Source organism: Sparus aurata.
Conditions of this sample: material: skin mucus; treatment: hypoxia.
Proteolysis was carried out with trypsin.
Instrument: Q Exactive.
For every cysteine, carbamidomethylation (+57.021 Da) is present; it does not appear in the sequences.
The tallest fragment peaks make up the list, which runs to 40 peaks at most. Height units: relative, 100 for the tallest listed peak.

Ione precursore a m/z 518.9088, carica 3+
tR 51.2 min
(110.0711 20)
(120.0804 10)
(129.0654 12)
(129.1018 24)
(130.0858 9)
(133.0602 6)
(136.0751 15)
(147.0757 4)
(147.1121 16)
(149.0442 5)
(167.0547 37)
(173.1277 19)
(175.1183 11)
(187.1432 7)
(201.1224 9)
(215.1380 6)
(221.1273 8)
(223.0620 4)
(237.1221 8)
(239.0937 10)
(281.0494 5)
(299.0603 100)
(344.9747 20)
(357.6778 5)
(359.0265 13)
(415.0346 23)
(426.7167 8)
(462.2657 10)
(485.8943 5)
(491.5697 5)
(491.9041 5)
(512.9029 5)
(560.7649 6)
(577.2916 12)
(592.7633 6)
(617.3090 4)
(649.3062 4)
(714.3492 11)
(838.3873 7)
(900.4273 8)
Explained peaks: 110.0711 immonium H | 175.1183 y1+ | 357.6778 y6++ | 462.2657 y4+ | 512.9029 parent-H2O+++ | 560.7649 y9-CH4SO++ | 577.2916 y5+ | 592.7633 y9++ | 617.3090 y10-CH4SO++ | 649.3062 y10++ | 714.3492 y6+ | 900.4273 y7+
Likeliest peptide: EQIM(+15.99)HWHDSLSR
Estimated probability: 0.99
PTMs: oxidation on M4
Backbone bonds with an ion: 7 of 11
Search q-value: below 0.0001
Stretches of unproven order: E1-Q2, M4-H5, S9-S11